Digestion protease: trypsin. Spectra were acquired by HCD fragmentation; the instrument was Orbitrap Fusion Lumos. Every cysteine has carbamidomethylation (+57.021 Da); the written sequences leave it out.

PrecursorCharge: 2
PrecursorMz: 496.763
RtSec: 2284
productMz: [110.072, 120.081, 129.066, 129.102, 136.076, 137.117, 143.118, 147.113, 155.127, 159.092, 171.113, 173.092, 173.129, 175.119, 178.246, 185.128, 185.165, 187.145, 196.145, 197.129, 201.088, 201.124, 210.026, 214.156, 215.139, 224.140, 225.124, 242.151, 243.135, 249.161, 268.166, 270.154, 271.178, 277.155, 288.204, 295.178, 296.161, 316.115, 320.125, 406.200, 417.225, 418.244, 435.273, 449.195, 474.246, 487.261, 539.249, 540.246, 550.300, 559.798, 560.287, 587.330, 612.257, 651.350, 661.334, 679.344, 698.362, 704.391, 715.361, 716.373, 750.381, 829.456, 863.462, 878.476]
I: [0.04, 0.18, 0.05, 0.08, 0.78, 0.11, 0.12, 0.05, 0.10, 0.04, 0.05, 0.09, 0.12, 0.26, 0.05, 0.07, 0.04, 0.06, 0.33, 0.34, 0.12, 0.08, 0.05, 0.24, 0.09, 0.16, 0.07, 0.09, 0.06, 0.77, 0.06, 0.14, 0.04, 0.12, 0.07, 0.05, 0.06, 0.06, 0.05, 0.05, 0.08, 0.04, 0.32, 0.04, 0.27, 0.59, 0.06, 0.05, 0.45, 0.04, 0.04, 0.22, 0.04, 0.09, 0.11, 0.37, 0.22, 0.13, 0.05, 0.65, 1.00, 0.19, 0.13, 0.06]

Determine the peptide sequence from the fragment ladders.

The neutral mass of the precursor (m/z 496.763, 2+) is 991.511 Da.

y series (read from the C-terminus; start 19.018, water plus a proton):
y1 155.127: +136.109 = K(+8.01)
y2 270.154: +115.027 = D
y3 417.225: +147.071 = F
y4 474.246: +57.021 = G
y5 587.330: +113.084 = L/I
y6 716.373: +129.043 = E
y7 829.456: +113.083 = L/I
Whole peptide (MH+) minus the last y ion: 163.06 = Y

b series, N-terminal end first, starting from the mass of a proton (1.007):
b2 277.155: +276.148 = a gap (could be L/I + Y, in either order)
b3 406.200: +129.045 = E

YIEIGFDK[Label:13C(6)15N(2)], calculated mass 991.511 Da, is the peptide that was matched. Caveat: nothing in these steps tells L from I.

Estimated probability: 99%
Matched peaks: [(155.127, "y1+"), (270.154, "y2+"), (417.225, "y3+"), (474.246, "y4+"), (587.330, "y5+"), (716.373, "y6+"), (829.456, "y7+"), (277.155, "b2+"), (406.200, "b3+"), (137.117, "y1-H2O+"), (698.362, "y6-H2O+"), (249.161, "a2+"), (320.125, "int(GFD)"), (120.081, "F immonium"), (136.076, "Y immonium")]
Likely also present: QLAEDFLR (2+, m/z 496.26): y1+ 175.119, b2+ 242.151, y2+ 288.204, y3+ 435.273, y4+ 550.300, y5+ 679.344, y6+ 750.381, y7+ 863.462